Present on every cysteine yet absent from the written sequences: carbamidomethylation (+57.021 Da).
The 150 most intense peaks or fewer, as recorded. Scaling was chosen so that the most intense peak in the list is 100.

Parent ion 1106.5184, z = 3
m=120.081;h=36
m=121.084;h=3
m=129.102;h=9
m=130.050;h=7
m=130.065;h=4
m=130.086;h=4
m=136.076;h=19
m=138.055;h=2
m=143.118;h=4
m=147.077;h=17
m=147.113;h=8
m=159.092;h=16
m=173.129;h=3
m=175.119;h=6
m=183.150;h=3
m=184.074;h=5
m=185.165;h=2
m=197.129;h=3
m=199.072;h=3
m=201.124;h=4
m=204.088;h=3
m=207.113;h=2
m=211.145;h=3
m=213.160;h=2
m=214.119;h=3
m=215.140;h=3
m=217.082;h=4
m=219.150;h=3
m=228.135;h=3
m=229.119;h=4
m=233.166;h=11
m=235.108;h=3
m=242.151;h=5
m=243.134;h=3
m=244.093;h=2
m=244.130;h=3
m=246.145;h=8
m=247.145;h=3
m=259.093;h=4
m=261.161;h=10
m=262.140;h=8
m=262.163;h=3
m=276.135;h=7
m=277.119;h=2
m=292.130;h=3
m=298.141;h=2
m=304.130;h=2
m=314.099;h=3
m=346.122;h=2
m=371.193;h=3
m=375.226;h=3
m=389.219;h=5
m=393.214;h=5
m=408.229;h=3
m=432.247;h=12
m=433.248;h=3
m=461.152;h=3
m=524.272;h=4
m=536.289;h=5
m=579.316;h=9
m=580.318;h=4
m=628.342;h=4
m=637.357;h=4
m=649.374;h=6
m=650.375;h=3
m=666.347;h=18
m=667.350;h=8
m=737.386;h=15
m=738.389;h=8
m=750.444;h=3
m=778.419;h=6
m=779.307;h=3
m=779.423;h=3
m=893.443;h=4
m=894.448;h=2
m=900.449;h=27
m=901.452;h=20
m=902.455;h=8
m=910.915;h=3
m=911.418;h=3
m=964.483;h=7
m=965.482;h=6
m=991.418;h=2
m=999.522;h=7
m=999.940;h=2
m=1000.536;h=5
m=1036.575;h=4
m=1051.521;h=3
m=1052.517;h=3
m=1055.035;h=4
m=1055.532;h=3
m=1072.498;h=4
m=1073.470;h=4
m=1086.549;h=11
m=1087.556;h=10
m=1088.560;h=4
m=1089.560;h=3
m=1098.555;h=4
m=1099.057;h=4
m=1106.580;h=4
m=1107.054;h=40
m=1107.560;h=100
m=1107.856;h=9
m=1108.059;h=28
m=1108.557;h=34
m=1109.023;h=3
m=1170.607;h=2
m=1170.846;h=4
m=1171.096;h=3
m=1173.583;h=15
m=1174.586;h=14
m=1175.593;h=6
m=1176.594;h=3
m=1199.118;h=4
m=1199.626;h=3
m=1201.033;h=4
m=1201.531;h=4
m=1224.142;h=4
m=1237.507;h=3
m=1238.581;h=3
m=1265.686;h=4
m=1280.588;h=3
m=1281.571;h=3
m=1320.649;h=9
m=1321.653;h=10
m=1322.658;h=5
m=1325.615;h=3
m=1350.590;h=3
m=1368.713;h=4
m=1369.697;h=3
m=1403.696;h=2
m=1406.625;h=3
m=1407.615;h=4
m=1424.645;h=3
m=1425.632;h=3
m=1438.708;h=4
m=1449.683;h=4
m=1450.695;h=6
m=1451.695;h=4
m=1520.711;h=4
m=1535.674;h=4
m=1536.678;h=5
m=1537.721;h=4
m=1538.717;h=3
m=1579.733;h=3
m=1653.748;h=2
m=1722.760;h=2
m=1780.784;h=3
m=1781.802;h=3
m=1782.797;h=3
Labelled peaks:
* 120.081 = Imm-F
* 121.084 = Imm-F isotope
* 129.102 = y1-H2O
* 130.086 = y1-NH3
* 136.076 = Imm-Y
* 147.113 = y1
* 173.129 = SI-CO internal
* 199.072 = SE-H2O internal
* 201.124 = SI internal
* 207.113 = FS-CO internal
* 215.140 = LE-CO internal
* 217.082 = SE internal
* 229.119 = ID internal
* 233.166 = a2
* 235.108 = FS internal
* 242.151 = QL internal
* 243.134 = LE internal
* 244.130 = y2-H2O
* 259.093 = EE internal
* 261.161 = b2
* 262.140 = y2
* 262.163 = b2 isotope
* 276.135 = FQ internal
* 277.119 = EF internal
* 292.130 = SFG internal
* 371.193 = QLE internal
* 375.226 = y3
* 389.219 = IFQ internal
* 408.229 = b3
* 432.247 = y4
* 433.248 = y4 isotope
* 461.152 = DSEE internal
* 536.289 = b4
* 579.316 = y5
* 580.318 = y5 isotope
* 649.374 = b5
* 650.375 = b5 isotope
* 666.347 = y6
* 667.350 = y6 isotope
* 737.386 = y7
* 738.389 = y7 isotope
* 778.419 = b6
* 779.423 = b6 isotope
* 893.443 = b7
* 894.448 = b7 isotope
* 900.449 = y8
* 901.452 = y8 isotope
* 902.455 = y8 2nd isotope
* 964.483 = b8
* 965.482 = b8 isotope
* 999.522 = y9
* 1051.521 = b9
* 1052.517 = b9 isotope
* 1086.549 = y10
* 1087.556 = y10 isotope
* 1088.560 = y10 2nd isotope
* 1089.560 = y10 3rd isotope
* 1173.583 = y11
* 1174.586 = y11 isotope
* 1175.593 = y11 2nd isotope
* 1176.594 = y11 3rd isotope
* 1280.588 = b11
* 1320.649 = y12
* 1321.653 = y12 isotope
* 1322.658 = y12 2nd isotope
* 1406.625 = b13-H2O
* 1407.615 = b13-NH3
* 1424.645 = b13
* 1449.683 = y13
* 1450.695 = y13 isotope
* 1451.695 = y13 2nd isotope
* 1537.721 = b14
* 1538.717 = b14 isotope
* 1722.760 = b16-NH3
* 1780.784 = y16
* 1781.802 = y16 isotope
* 1782.797 = y16 2nd isotope
Leading candidate: FIFQLEDASNDGSIDSEEFSSVYASFGLDK
Match confidence: 99%
Runners-up: none in contention
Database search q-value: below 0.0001 | From protein: EF-hand domain-containing protein (A0A8R1WMR1) | Organism: Bombyx mori | Observed mass: 3316.533 Da | Residues whose order the peaks leave open: F1-I2, N10-D11, G12-S13, D15-E17

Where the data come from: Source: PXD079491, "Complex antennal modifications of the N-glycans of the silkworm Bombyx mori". Sample species: Bombyx mori. Cleavage enzyme: trypsin. Fragment spectra were generated by HCD and measured on Q Exactive HF.